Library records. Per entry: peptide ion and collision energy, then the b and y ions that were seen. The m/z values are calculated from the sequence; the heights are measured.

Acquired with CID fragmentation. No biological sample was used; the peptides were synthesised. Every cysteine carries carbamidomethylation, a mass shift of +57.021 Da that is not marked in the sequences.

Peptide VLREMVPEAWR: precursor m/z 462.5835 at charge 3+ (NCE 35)
m/z: 175.119; RelativeIntensity: 1; id: y1,
m/z: 181.103; RelativeIntensity: 1; id: y2++,
m/z: 185.134; RelativeIntensity: 1; id: b3++,
m/z: 213.160; RelativeIntensity: 1; id: b2,
m/z: 216.621; RelativeIntensity: 1; id: y3++,
m/z: 249.655; RelativeIntensity: 1; id: b4++,
m/z: 281.143; RelativeIntensity: 1; id: y4++,
m/z: 315.176; RelativeIntensity: 1; id: b5++,
m/z: 329.669; RelativeIntensity: 100; id: y5++,
m/z: 361.198; RelativeIntensity: 1; id: y2,
m/z: 364.710; RelativeIntensity: 23; id: b6++,
m/z: 369.261; RelativeIntensity: 1; id: b3,
m/z: 379.203; RelativeIntensity: 1; id: y6++,
m/z: 413.236; RelativeIntensity: 3; id: b7++,
m/z: 432.235; RelativeIntensity: 3; id: y3,
m/z: 477.758; RelativeIntensity: 1; id: b8++,
m/z: 498.303; RelativeIntensity: 1; id: b4,
m/z: 509.245; RelativeIntensity: 1; id: y8++,
m/z: 513.276; RelativeIntensity: 2; id: b9++,
m/z: 561.278; RelativeIntensity: 2; id: y4,
m/z: 587.295; RelativeIntensity: 2; id: y9++,
m/z: 606.316; RelativeIntensity: 1; id: b10++,
m/z: 629.344; RelativeIntensity: 7; id: b5,
m/z: 643.837; RelativeIntensity: 1; id: y10++,
m/z: 658.331; RelativeIntensity: 30; id: y5,
m/z: 728.412; RelativeIntensity: 36; id: b6,
m/z: 757.399; RelativeIntensity: 1; id: y6,
m/z: 825.465; RelativeIntensity: 1; id: b7,
m/z: 954.508; RelativeIntensity: 1; id: b8,
m/z: 1025.545; RelativeIntensity: 1; id: b9

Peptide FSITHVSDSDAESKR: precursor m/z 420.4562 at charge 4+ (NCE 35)
m/z: 152.111; RelativeIntensity: 1; id: y2++,
m/z: 175.119; RelativeIntensity: 1; id: y1,
m/z: 195.627; RelativeIntensity: 4; id: y3++,
m/z: 235.108; RelativeIntensity: 10; id: b2,
m/z: 260.148; RelativeIntensity: 1; id: y4++,
m/z: 264.800; RelativeIntensity: 1; id: y7+++,
m/z: 293.653; RelativeIntensity: 2; id: b5++,
m/z: 295.666; RelativeIntensity: 20; id: y5++,
m/z: 303.142; RelativeIntensity: 1; id: y8+++,
m/z: 303.214; RelativeIntensity: 1; id: y2,
m/z: 332.153; RelativeIntensity: 1; id: y9+++,
m/z: 343.187; RelativeIntensity: 2; id: b6++,
m/z: 348.192; RelativeIntensity: 1; id: b3,
m/z: 353.180; RelativeIntensity: 1; id: y6++,
m/z: 365.176; RelativeIntensity: 2; id: y10+++,
m/z: 386.703; RelativeIntensity: 1; id: b7++,
m/z: 390.246; RelativeIntensity: 3; id: y3,
m/z: 396.696; RelativeIntensity: 5; id: y7++,
m/z: 410.862; RelativeIntensity: 11; id: y11+++,
m/z: 444.217; RelativeIntensity: 1; id: b8++,
m/z: 444.544; RelativeIntensity: 22; id: y12+++,
m/z: 449.239; RelativeIntensity: 1; id: b4,
m/z: 454.209; RelativeIntensity: 3; id: y8++,
m/z: 482.239; RelativeIntensity: 100; id: y13+++,
m/z: 487.733; RelativeIntensity: 1; id: b9++,
m/z: 497.725; RelativeIntensity: 10; id: y9++,
m/z: 502.235; RelativeIntensity: 1; id: b14+++,
m/z: 519.289; RelativeIntensity: 1; id: y4,
m/z: 545.246; RelativeIntensity: 8; id: b10++,
m/z: 547.260; RelativeIntensity: 9; id: y10++,
m/z: 580.765; RelativeIntensity: 1; id: b11++,
m/z: 586.298; RelativeIntensity: 2; id: b5,
m/z: 590.326; RelativeIntensity: 1; id: y5,
m/z: 615.789; RelativeIntensity: 3; id: y11++,
m/z: 645.286; RelativeIntensity: 1; id: b12++,
m/z: 666.313; RelativeIntensity: 6; id: y12++,
m/z: 685.367; RelativeIntensity: 1; id: b6,
m/z: 688.802; RelativeIntensity: 1; id: b13++,
m/z: 705.353; RelativeIntensity: 1; id: y6,
m/z: 722.855; RelativeIntensity: 1; id: y13++,
m/z: 766.371; RelativeIntensity: 1; id: y14++,
m/z: 772.399; RelativeIntensity: 1; id: b7,
m/z: 792.385; RelativeIntensity: 1; id: y7,
m/z: 887.426; RelativeIntensity: 1; id: b8,
m/z: 907.412; RelativeIntensity: 1; id: y8,
m/z: 974.458; RelativeIntensity: 1; id: b9,
m/z: 994.444; RelativeIntensity: 1; id: y9,
m/z: 1089.485; RelativeIntensity: 1; id: b10,
m/z: 1093.512; RelativeIntensity: 1; id: y10,
m/z: 1160.522; RelativeIntensity: 1; id: b11

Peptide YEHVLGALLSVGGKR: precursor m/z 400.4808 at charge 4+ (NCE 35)
m/z: 152.111; RelativeIntensity: 1; id: y2++,
m/z: 175.119; RelativeIntensity: 4; id: y1,
m/z: 180.621; RelativeIntensity: 1; id: y3++,
m/z: 209.132; RelativeIntensity: 6; id: y4++,
m/z: 215.590; RelativeIntensity: 1; id: b3++,
m/z: 239.485; RelativeIntensity: 5; id: y7+++,
m/z: 258.666; RelativeIntensity: 9; id: y5++,
m/z: 265.124; RelativeIntensity: 8; id: b4++,
m/z: 277.180; RelativeIntensity: 27; id: y8+++,
m/z: 293.113; RelativeIntensity: 3; id: b2,
m/z: 300.859; RelativeIntensity: 6; id: y9+++,
m/z: 302.182; RelativeIntensity: 29; id: y6++,
m/z: 303.214; RelativeIntensity: 11; id: y2,
m/z: 319.866; RelativeIntensity: 5; id: y10+++,
m/z: 321.666; RelativeIntensity: 21; id: b5++,
m/z: 350.177; RelativeIntensity: 8; id: b6++,
m/z: 357.561; RelativeIntensity: 19; id: y11+++,
m/z: 358.724; RelativeIntensity: 100; id: y7++,
m/z: 360.235; RelativeIntensity: 8; id: y3,
m/z: 385.695; RelativeIntensity: 11; id: b7++,
m/z: 390.584; RelativeIntensity: 8; id: y12+++,
m/z: 415.266; RelativeIntensity: 54; id: y8++,
m/z: 417.257; RelativeIntensity: 30; id: y4,
m/z: 430.172; RelativeIntensity: 19; id: b3,
m/z: 436.270; RelativeIntensity: 1; id: y13+++,
m/z: 442.237; RelativeIntensity: 7; id: b8++,
m/z: 450.785; RelativeIntensity: 17; id: y9++,
m/z: 479.284; RelativeIntensity: 3; id: y14+++,
m/z: 479.296; RelativeIntensity: 3; id: y10++,
m/z: 516.325; RelativeIntensity: 8; id: y5,
m/z: 529.241; RelativeIntensity: 23; id: b4,
m/z: 535.838; RelativeIntensity: 16; id: y11++,
m/z: 542.295; RelativeIntensity: 3; id: b10++,
m/z: 585.372; RelativeIntensity: 6; id: y12++,
m/z: 603.357; RelativeIntensity: 14; id: y6,
m/z: 620.340; RelativeIntensity: 1; id: b12++,
m/z: 642.325; RelativeIntensity: 7; id: b5,
m/z: 648.851; RelativeIntensity: 1; id: b13++,
m/z: 699.346; RelativeIntensity: 6; id: b6,
m/z: 716.441; RelativeIntensity: 2; id: y7,
m/z: 718.423; RelativeIntensity: 1; id: y14++,
m/z: 770.383; RelativeIntensity: 19; id: b7,
m/z: 829.525; RelativeIntensity: 1; id: y8,
m/z: 883.467; RelativeIntensity: 5; id: b8,
m/z: 957.584; RelativeIntensity: 1; id: y10,
m/z: 996.551; RelativeIntensity: 1; id: b9,
m/z: 1083.583; RelativeIntensity: 1; id: b10

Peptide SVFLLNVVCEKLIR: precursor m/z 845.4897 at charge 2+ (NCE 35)
m/z: 288.203; RelativeIntensity: 5; id: y2,
m/z: 334.176; RelativeIntensity: 18; id: b3,
m/z: 401.287; RelativeIntensity: 16; id: y3,
m/z: 447.260; RelativeIntensity: 13; id: b4,
m/z: 459.266; RelativeIntensity: 3; id: y7++,
m/z: 529.382; RelativeIntensity: 19; id: y4,
m/z: 560.344; RelativeIntensity: 5; id: b5,
m/z: 565.821; RelativeIntensity: 7; id: y9++,
m/z: 622.363; RelativeIntensity: 19; id: y10++,
m/z: 645.350; RelativeIntensity: 2; id: b11++,
m/z: 658.425; RelativeIntensity: 15; id: y5,
m/z: 674.387; RelativeIntensity: 7; id: b6,
m/z: 678.905; RelativeIntensity: 22; id: y11++,
m/z: 701.892; RelativeIntensity: 5; id: b12++,
m/z: 752.439; RelativeIntensity: 81; id: y12++,
m/z: 758.434; RelativeIntensity: 3; id: b13++,
m/z: 773.456; RelativeIntensity: 18; id: b7,
m/z: 818.455; RelativeIntensity: 72; id: y6,
m/z: 872.524; RelativeIntensity: 4; id: b8,
m/z: 917.524; RelativeIntensity: 94; id: y7,
m/z: 1016.592; RelativeIntensity: 38; id: y8,
m/z: 1032.555; RelativeIntensity: 2; id: b9,
m/z: 1130.635; RelativeIntensity: 100; id: y9,
m/z: 1161.597; RelativeIntensity: 4; id: b10,
m/z: 1243.719; RelativeIntensity: 36; id: y10,
m/z: 1289.692; RelativeIntensity: 4; id: b11,
m/z: 1356.803; RelativeIntensity: 10; id: y11,
m/z: 1402.776; RelativeIntensity: 8; id: b12,
m/z: 1503.872; RelativeIntensity: 3; id: y12,
m/z: 1515.860; RelativeIntensity: 13; id: b13

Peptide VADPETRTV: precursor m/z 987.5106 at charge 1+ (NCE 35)
m/z: 375.235; RelativeIntensity: 1; id: y3,
m/z: 383.193; RelativeIntensity: 1; id: b4,
m/z: 476.283; RelativeIntensity: 15; id: y4,
m/z: 512.235; RelativeIntensity: 1; id: b5,
m/z: 605.325; RelativeIntensity: 1; id: y5,
m/z: 613.283; RelativeIntensity: 1; id: b6,
m/z: 702.378; RelativeIntensity: 100; id: y6,
m/z: 769.384; RelativeIntensity: 1; id: b7,
m/z: 817.405; RelativeIntensity: 1; id: y7,
m/z: 870.432; RelativeIntensity: 1; id: b8,
m/z: 888.442; RelativeIntensity: 2; id: y8

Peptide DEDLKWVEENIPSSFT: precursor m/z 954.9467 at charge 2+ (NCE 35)
m/z: 267.134; RelativeIntensity: 1; id: y2,
m/z: 354.166; RelativeIntensity: 1; id: y3,
m/z: 360.104; RelativeIntensity: 3; id: b3,
m/z: 441.198; RelativeIntensity: 1; id: y4,
m/z: 473.188; RelativeIntensity: 3; id: b4,
m/z: 508.240; RelativeIntensity: 1; id: b8++,
m/z: 538.251; RelativeIntensity: 74; id: y5,
m/z: 572.761; RelativeIntensity: 1; id: b9++,
m/z: 601.283; RelativeIntensity: 2; id: b5,
m/z: 629.783; RelativeIntensity: 1; id: b10++,
m/z: 651.335; RelativeIntensity: 8; id: y6,
m/z: 686.325; RelativeIntensity: 1; id: b11++,
m/z: 718.856; RelativeIntensity: 1; id: y12++,
m/z: 734.851; RelativeIntensity: 1; id: b12++,
m/z: 765.378; RelativeIntensity: 5; id: y7,
m/z: 775.398; RelativeIntensity: 2; id: y13++,
m/z: 778.367; RelativeIntensity: 1; id: b13++,
m/z: 787.362; RelativeIntensity: 4; id: b6,
m/z: 821.883; RelativeIntensity: 1; id: b14++,
m/z: 832.912; RelativeIntensity: 1; id: y14++,
m/z: 886.430; RelativeIntensity: 33; id: b7,
m/z: 894.420; RelativeIntensity: 8; id: y8,
m/z: 895.418; RelativeIntensity: 13; id: b15++,
m/z: 897.433; RelativeIntensity: 1; id: y15++,
m/z: 1015.473; RelativeIntensity: 13; id: b8,
m/z: 1023.463; RelativeIntensity: 14; id: y9,
m/z: 1122.531; RelativeIntensity: 3; id: y10,
m/z: 1144.516; RelativeIntensity: 10; id: b9,
m/z: 1258.559; RelativeIntensity: 8; id: b10,
m/z: 1308.611; RelativeIntensity: 7; id: y11,
m/z: 1371.643; RelativeIntensity: 100; id: b11,
m/z: 1436.706; RelativeIntensity: 2; id: y12,
m/z: 1468.695; RelativeIntensity: 1; id: b12,
m/z: 1549.790; RelativeIntensity: 1; id: y13,
m/z: 1555.728; RelativeIntensity: 2; id: b13,
m/z: 1642.760; RelativeIntensity: 2; id: b14,
m/z: 1664.817; RelativeIntensity: 1; id: y14,
m/z: 1789.828; RelativeIntensity: 1; id: b15

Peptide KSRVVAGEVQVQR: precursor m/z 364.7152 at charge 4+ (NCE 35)
m/z: 152.092; RelativeIntensity: 1; id: y2++,
m/z: 157.773; RelativeIntensity: 1; id: b4+++,
m/z: 175.119; RelativeIntensity: 3; id: y1,
m/z: 201.627; RelativeIntensity: 6; id: y3++,
m/z: 236.156; RelativeIntensity: 1; id: b4++,
m/z: 265.656; RelativeIntensity: 10; id: y4++,
m/z: 276.496; RelativeIntensity: 1; id: b8+++,
m/z: 303.178; RelativeIntensity: 24; id: y2,
m/z: 309.519; RelativeIntensity: 4; id: b9+++,
m/z: 315.190; RelativeIntensity: 5; id: y5++,
m/z: 321.208; RelativeIntensity: 1; id: b6++,
m/z: 349.719; RelativeIntensity: 1; id: b7++,
m/z: 352.205; RelativeIntensity: 65; id: b10+++,
m/z: 372.235; RelativeIntensity: 1; id: b3,
m/z: 379.711; RelativeIntensity: 1; id: y6++,
m/z: 385.228; RelativeIntensity: 15; id: b11+++,
m/z: 402.246; RelativeIntensity: 64; id: y3,
m/z: 408.222; RelativeIntensity: 1; id: y7++,
m/z: 414.240; RelativeIntensity: 54; id: b8++,
m/z: 414.242; RelativeIntensity: 54; id: y11+++,
m/z: 427.914; RelativeIntensity: 2; id: b12+++,
m/z: 443.253; RelativeIntensity: 1; id: y12+++,
m/z: 463.775; RelativeIntensity: 100; id: b9++,
m/z: 527.804; RelativeIntensity: 34; id: b10++,
m/z: 530.305; RelativeIntensity: 9; id: y4,
m/z: 542.809; RelativeIntensity: 1; id: y10++,
m/z: 570.372; RelativeIntensity: 1; id: b5,
m/z: 577.338; RelativeIntensity: 1; id: b11++,
m/z: 629.373; RelativeIntensity: 1; id: y5,
m/z: 641.367; RelativeIntensity: 1; id: b12++,
m/z: 641.409; RelativeIntensity: 1; id: b6,
m/z: 827.473; RelativeIntensity: 1; id: b8

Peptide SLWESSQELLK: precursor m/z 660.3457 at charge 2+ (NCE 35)
m/z: 201.123; RelativeIntensity: 2; id: b2,
m/z: 260.197; RelativeIntensity: 18; id: y2,
m/z: 373.281; RelativeIntensity: 9; id: y3,
m/z: 387.203; RelativeIntensity: 9; id: b3,
m/z: 467.248; RelativeIntensity: 2; id: y8++,
m/z: 502.324; RelativeIntensity: 11; id: y4,
m/z: 516.245; RelativeIntensity: 16; id: b4,
m/z: 560.288; RelativeIntensity: 100; id: y9++,
m/z: 603.277; RelativeIntensity: 10; id: b5,
m/z: 630.382; RelativeIntensity: 13; id: y5,
m/z: 690.309; RelativeIntensity: 4; id: b6,
m/z: 717.414; RelativeIntensity: 11; id: y6,
m/z: 804.446; RelativeIntensity: 44; id: y7,
m/z: 818.368; RelativeIntensity: 4; id: b7,
m/z: 933.489; RelativeIntensity: 35; id: y8,
m/z: 947.411; RelativeIntensity: 6; id: b8,
m/z: 1060.495; RelativeIntensity: 22; id: b9,
m/z: 1119.568; RelativeIntensity: 20; id: y9,
m/z: 1173.579; RelativeIntensity: 27; id: b10